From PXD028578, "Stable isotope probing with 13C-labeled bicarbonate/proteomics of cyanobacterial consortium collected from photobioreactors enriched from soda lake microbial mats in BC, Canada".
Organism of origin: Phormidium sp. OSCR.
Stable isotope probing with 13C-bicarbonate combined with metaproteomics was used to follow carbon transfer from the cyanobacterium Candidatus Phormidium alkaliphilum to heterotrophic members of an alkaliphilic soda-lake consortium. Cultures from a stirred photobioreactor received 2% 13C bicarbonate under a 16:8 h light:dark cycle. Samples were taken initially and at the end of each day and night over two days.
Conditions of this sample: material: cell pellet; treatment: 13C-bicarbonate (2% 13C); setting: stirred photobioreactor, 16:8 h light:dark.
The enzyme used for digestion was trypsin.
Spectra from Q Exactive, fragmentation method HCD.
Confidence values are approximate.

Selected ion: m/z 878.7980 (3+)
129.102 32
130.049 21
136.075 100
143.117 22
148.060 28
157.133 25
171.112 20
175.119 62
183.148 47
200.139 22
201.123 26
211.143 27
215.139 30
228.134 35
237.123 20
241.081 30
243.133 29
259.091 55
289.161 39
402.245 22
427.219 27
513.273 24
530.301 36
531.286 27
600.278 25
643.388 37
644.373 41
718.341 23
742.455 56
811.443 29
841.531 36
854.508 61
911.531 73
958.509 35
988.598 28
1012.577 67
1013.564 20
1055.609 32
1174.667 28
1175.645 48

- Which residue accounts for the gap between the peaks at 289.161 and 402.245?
  The two peaks differ by 113.084; this matches leucine or isoleucine (L/I), residue mass 113.084.

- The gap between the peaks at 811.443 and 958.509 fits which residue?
  The interval measures 147.066 and matches phenylalanine (F), residue mass 147.068.

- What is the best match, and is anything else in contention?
  1. LRQDIANFLNSSTGEFVVLQLNR, probability 0.90

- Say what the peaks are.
  175.119: y1, 289.161: y2, 402.245: y3, 513.273: b4, 530.301: y4, 643.388: y5, 742.455: y6, 811.443: b7, 841.531: y7, 958.509: b8, 988.598: y8, 1174.667: y10

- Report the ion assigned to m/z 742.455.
  The peak at m/z 742.455 comes from y6, that is, the last 6 residues (VLQLNR), charge 1+.

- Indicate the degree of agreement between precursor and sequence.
  Theoretical m/z 878.8048; mass error -7.7 ppm.